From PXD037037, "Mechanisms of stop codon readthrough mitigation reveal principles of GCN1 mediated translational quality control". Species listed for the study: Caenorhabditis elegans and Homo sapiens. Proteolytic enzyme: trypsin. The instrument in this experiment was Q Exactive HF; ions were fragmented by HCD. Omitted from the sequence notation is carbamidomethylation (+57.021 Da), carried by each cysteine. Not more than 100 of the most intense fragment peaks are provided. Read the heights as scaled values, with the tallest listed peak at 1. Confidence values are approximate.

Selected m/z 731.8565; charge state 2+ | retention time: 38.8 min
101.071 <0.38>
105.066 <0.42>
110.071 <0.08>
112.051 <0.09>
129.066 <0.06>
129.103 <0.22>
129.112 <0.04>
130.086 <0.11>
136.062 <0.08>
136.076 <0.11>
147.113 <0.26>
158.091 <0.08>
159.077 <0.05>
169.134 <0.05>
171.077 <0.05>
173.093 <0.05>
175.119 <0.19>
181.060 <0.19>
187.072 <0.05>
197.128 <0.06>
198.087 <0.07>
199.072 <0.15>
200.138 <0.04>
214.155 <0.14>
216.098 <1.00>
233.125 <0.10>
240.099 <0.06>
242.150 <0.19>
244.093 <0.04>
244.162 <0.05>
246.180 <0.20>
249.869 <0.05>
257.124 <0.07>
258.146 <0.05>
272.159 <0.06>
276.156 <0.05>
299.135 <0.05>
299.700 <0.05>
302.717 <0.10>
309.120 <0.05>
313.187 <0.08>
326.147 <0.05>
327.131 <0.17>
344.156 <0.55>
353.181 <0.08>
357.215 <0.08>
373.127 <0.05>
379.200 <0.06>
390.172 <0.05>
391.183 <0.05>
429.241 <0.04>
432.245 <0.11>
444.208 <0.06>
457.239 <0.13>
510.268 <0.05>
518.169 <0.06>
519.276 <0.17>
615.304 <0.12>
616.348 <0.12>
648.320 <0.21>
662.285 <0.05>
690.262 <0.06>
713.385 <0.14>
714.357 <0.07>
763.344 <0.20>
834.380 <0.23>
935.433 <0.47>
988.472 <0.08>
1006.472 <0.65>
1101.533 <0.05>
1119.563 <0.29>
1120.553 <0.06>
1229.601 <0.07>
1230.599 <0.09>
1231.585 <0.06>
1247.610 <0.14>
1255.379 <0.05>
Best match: SQQLATADESGEVK - very strong
Modified residues: none
Elemental formula: C59H99N17O26
Precursor error: +2.5 ppm
Species: Caenorhabditis elegans
Residues whose order the peaks leave open: S1-Q2, G11-E12
Assignments:
147.113,y1
246.180,y2
432.245,y4
519.276,y5
648.320,y6
763.344,y7
834.380,y8
935.433,y9
1006.472,y10
1119.563,y11
1247.610,y12
216.098,b2
344.156,b3
457.239,b4
129.103,y1-H2O
130.086,y1-NH3
357.215,y3-H2O
1101.533,y11-H2O
1229.601,y12-H2O
1230.599,y12-NH3
615.304,y12-H2O++
198.087,b2-H2O
199.072,b2-NH3
326.147,b3-H2O
327.131,b3-NH3
510.268,b5-H2O
159.077,int(AD-CO)
173.093,int(AT)
187.072,int(AD)
214.155,int(QL-CO)
242.150,int(QL)
257.124,int(QQ)
313.187,int(QLA)
101.071,immonium Q